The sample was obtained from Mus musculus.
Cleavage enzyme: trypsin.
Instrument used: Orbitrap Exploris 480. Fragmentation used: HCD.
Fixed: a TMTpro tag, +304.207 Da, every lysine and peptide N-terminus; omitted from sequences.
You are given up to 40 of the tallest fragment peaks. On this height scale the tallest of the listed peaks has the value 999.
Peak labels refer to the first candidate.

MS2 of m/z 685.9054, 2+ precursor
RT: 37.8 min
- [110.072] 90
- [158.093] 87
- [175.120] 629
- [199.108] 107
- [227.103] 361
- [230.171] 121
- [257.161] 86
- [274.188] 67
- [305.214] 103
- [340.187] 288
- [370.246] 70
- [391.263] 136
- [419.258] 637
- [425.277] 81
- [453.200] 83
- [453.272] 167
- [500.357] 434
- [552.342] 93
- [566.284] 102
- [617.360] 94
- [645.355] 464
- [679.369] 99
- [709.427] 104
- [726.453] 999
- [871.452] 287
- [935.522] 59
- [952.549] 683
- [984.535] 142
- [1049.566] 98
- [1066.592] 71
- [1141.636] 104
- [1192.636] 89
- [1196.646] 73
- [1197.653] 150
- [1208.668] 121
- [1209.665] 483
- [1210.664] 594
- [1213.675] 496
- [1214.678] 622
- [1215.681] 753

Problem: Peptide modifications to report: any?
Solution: No.

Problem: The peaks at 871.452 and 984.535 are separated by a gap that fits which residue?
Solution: The two peaks differ by 113.083; this matches leucine or isoleucine (L/I), residue mass 113.084.

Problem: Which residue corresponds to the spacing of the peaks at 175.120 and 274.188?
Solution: It works out to 99.068, which fits valine (V) (residue mass 99.068).

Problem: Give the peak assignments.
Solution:
158.093 y1-NH3
175.120 y1
199.108 internal PE-CO
227.103 internal PE
257.161 y2-NH3
274.188 y2
305.214 cleaved tag
340.187 internal PEL
370.246 y3-NH3
391.263 a1
419.258 b1
453.200 internal PEPE
453.272 internal PELL
500.357 y4
552.342 internal PELLV
566.284 internal PEPEL
617.360 a3
645.355 b3
679.369 internal PEPELL
709.427 y6-NH3
726.453 y6
871.452 b5
935.522 y8-NH3
952.549 y8
984.535 b6

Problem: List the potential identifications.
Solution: NPEPELLVR
Match confidence: 0.99
Lower-ranked matches: -